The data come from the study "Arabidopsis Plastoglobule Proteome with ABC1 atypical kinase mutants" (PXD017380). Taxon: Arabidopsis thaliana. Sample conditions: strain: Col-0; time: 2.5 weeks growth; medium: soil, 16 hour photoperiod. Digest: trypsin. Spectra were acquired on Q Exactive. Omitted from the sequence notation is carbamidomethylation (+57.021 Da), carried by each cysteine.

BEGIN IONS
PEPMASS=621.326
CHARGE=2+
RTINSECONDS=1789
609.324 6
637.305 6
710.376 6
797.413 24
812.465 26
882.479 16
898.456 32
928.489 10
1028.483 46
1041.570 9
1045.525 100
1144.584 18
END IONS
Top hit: PVFTSTEVYAK
Certainty: 0.99
Share of listed intensity explained: 78%
Backbone bonds with an ion: 6 of 10
Neutral mass: 1240.637 Da
Residues whose order the peaks leave open: E7-K11
Matched peaks: 609.324 (y5), 710.376 (y6), 797.413 (y7), 898.456 (y8), 1028.483 (y9-NH3), 1045.525 (y9), 1144.584 (y10)